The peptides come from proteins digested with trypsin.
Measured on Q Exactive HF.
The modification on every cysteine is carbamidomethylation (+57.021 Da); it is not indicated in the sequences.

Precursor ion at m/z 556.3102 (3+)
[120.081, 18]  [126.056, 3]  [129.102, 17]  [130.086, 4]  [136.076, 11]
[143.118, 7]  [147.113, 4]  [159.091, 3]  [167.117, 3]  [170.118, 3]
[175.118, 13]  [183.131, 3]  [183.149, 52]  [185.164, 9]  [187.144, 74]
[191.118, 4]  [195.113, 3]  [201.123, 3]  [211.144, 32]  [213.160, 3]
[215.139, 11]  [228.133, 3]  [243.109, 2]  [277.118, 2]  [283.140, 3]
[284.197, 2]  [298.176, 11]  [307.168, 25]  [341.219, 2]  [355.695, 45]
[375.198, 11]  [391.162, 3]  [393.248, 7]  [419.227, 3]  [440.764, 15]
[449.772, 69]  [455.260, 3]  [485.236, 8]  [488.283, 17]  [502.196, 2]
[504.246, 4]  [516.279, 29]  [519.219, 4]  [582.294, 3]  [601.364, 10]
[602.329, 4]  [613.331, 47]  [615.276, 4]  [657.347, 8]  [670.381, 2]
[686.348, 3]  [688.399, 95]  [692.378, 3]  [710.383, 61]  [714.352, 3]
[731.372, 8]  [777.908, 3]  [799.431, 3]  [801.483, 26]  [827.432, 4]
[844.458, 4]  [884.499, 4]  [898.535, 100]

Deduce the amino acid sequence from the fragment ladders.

Neutral mass 1665.909 Da (precursor m/z 556.3102, 3+).

y series, C-terminal residue first, counted from water plus a proton (19.018):
y1 147.113: +128.095 = K
y? 419.227: +272.114 = residues left unassigned
y? 516.279: +97.052 = P
y? 613.331: +97.052 = P
y? 710.383: +97.052 = P
MH+ - last y ion: 956.53 = residues left unassigned

b-ion series, N-terminus onward, starting at 1.007 (a proton):
b2 213.160: +212.153 = a gap that fits L/I + V (order open)
b3 341.219: +128.059 = Q
b4 455.260: +114.041 = N
b5 602.329: +147.069 = F
b6 731.372: +129.043 = E
b7 844.458: +113.086 = L/I

Across the two ladders, b 844.458 to the complement of y 710.383: 113.08 = L/I

These steps get as far as <212.153>QNFELLPPP<272.114>K, leaving the gaps open. L stands for leucine or isoleucine, which have the same mass.

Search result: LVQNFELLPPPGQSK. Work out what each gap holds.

The gap of 212.153 is LV, calculated 212.152.
The gap of 272.114 is GQS, calculated 272.112.
The whole peptide comes to 1665.909 Da, against 1665.909 measured.

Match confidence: firm
Ions assigned: 147.11 is y1+, 419.23 is y4+, 516.28 is y5+, 613.33 is y6+, 307.17 is y6++, 710.38 is y7+, 355.70 is y7++, 213.16 is b2+, 341.22 is b3+, 455.26 is b4+, 602.33 is b5+, 731.37 is b6+, 844.46 is b7+, 129.10 is y1-H2O+, 130.09 is y1-NH3+, 692.38 is y7-H2O+, 714.35 is b6-NH3+, 827.43 is b7-NH3+, 185.16 is a2+, 283.14 is internal PGQ, 391.16 is internal NFE, 504.25 is internal NFEL, 519.22 is internal QNFE, 120.08 is imm F